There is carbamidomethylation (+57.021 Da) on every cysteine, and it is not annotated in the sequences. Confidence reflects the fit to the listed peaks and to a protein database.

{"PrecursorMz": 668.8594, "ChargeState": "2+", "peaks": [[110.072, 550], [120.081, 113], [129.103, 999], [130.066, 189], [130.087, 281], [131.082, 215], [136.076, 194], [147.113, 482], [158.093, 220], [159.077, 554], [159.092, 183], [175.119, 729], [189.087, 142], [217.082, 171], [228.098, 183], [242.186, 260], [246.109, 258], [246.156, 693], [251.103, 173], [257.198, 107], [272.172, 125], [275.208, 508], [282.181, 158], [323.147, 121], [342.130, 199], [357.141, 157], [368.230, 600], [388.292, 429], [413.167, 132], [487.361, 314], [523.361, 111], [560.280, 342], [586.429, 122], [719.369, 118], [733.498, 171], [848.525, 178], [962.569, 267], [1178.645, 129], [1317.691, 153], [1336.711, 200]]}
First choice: TGSENDFVVLKK
Match confidence: confident, 99%
Alternative assignments: none
Formula: C59H97N15O20; Precursor mass error: +0.6 ppm; Explained intensity: 50%; Order taken from the database: T1-G2
Matched peaks: 120.081 immonium F, 129.103 y1-18, 130.087 y1-17, 131.082 a2, 147.113 y1, 159.077 b2, 228.098 b3-18, 246.109 b3, 257.198 y2-18, 275.208 y2, 357.141 b4-18, 388.292 y3, 487.361 y4, 586.429 y5, 733.498 y6, 848.525 y7, 962.569 y8, 1178.645 y10, 1336.711 parent

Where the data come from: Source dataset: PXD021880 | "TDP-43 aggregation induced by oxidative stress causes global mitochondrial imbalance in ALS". Material from Mus musculus was analysed. Proteolysis was carried out with trypsin. Instrument: Q Exactive HF. These are deconvoluted peaks, so an ion of higher charge, the precursor included, can appear at its 1+ m/z.